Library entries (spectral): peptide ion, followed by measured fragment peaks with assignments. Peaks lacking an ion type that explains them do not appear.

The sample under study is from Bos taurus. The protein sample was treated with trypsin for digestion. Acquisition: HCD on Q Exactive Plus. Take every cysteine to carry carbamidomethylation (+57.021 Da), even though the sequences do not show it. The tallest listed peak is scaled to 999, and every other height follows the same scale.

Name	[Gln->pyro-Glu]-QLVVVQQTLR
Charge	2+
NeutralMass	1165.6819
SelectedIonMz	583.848
mz Relative Annotation
158.093 31 y1-NH3
171.149 242 internal VV-CO
175.119 201 y1
197.128 55 a2
199.144 127 internal VV
225.123 50 b2
228.134 74 internal VQ
288.203 73 y2
296.197 188 a3
314.183 42 y5-H2O++
323.188 45 y5++
324.191 551 b3
389.250 118 y3
395.265 215 a4
423.260 276 b4
499.299 29 y4-H2O
500.283 42 y4-NH3
517.309 283 y4
627.359 92 y5-H2O
628.342 120 y5-NH3
645.368 832 y5
727.415 45 y6-NH3
744.436 999 y6
843.504 312 y7
P(correct): 0.99

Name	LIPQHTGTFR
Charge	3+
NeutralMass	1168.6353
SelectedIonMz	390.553
mz Relative Annotation
120.081 26 imm. F
175.119 127 y1
198.124 136 internal PQ-CO
199.181 999 a2
221.104 48 internal HT-H2O
226.119 304 internal PQ
227.176 147 b2
239.113 52 internal HT
315.162 74 y8+++
322.187 46 y2
350.680 193 y6-H2O++
359.685 203 y6++
363.176 89 internal PQH
414.709 222 y7-H2O++
415.204 190 y7-NH3++
423.236 24 y3
423.716 20 y7++
463.235 118 y4-NH3
472.241 296 y8++
480.257 230 y4
563.295 52 y5-H2O
581.304 370 y5
700.354 64 y6-H2O
718.362 623 y6
829.403 24 y7-NH3
P(correct): 0.99

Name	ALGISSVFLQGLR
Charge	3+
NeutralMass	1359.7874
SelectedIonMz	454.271
mz Relative Annotation
120.081 947 imm. F
143.118 374 internal LG-CO
157.134 724 a2
158.093 91 y1-NH3
171.113 139 internal LG
175.119 283 y1
185.129 279 b2
233.164 194 internal FL-CO
242.150 206 b3
261.160 79 internal FL
288.203 89 y2
299.171 39 internal LQG
345.224 611 y3
456.257 234 y4-NH3
473.283 999 y4
511.287 33 b6-H2O
569.345 32 y5-NH3
586.368 636 y5
610.358 76 b7-H2O
716.413 38 y6-NH3
733.436 588 y6
832.506 89 y7
919.540 94 y8
1006.573 169 y9
P(correct): 0.99

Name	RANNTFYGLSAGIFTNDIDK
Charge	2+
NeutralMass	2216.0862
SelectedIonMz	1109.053
mz Relative Annotation
120.081 191 imm. F
129.102 267 y1-H2O
130.086 289 y1-NH3
147.113 573 y1
262.140 999 y2
331.125 244 internal TND
375.224 660 y3
478.194 348 internal FTND
490.251 375 y4
557.282 162 b5
604.293 392 y5
626.808 230 b12++
704.347 370 b6
705.343 674 y6
852.410 738 y7
867.410 486 b7
924.435 218 b8
1009.522 198 a9
1022.512 306 y9
1037.516 712 b9
1093.555 163 y10
1100.047 424 precursor-H2O++
1100.542 945 precursor-NH3++
1124.550 369 b10
1167.589 173 a11
1180.585 369 y11
1195.585 463 b11
1252.608 430 b12
1337.699 430 a13
1350.694 249 y13
1365.692 945 b13
1484.756 174 a14
1512.760 503 b14
1613.814 245 b15
1727.852 200 b16
1842.874 798 b17
1955.962 254 b18
2070.993 251 b19
P(correct): 0.99